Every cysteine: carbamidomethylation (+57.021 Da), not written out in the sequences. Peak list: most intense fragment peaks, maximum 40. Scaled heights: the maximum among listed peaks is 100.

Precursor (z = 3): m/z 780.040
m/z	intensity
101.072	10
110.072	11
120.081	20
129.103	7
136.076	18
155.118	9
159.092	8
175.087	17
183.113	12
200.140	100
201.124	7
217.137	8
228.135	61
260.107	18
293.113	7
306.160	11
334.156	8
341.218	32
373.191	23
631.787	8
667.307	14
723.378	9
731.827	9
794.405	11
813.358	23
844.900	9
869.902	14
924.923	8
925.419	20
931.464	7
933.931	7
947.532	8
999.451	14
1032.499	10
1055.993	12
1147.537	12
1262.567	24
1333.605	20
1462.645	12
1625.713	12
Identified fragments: a2+ at 200.140, b2+ at 228.135, b3+ at 341.218, y11+ at 1262.567, internal LMQ at 373.191, y14++ at 813.358, y16-NH3++ at 925.419, y12+ at 1333.605, immonium Y at 136.076, internal MQ at 260.107, y15++ at 869.902, y17++ at 999.451, y12++ at 667.307, y13+ at 1462.645, y18++ at 1055.993, y10+ at 1147.537, y14+ at 1625.713, immonium H at 110.072, y7+ at 794.405, immonium Q at 101.072, y13++ at 731.827, y11++ at 631.787, y16-H2O++ at 924.923, y8+ at 931.464, y16++ at 933.931, internal YE at 293.113, y1-H2O+ at 129.103
Match: NILMQLYEAN[Deamidated]SEHAGYLNEK
Estimated confidence: 99%
Modified residues: deamidation on N10; Chemical formula: C102H156N26O35S; Theoretical neutral mass: 2337.0947 Da; Explained intensity: 79%; Cleavages seen: 11 of 19; Source protein: SPARC-like protein 1 (SPARCL1, Q14515); Precursor neutral mass: 2337.098 Da; Stretches of unproven order: N1-I2, S11-E12, A14-K20

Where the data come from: Taxon: Homo sapiens. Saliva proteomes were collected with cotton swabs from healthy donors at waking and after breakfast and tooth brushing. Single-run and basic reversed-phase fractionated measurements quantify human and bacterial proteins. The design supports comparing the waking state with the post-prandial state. Sample details: material: saliva; clinical group: healthy; fraction: 3. Digest: trypsin. MS/MS fragmentation: HCD.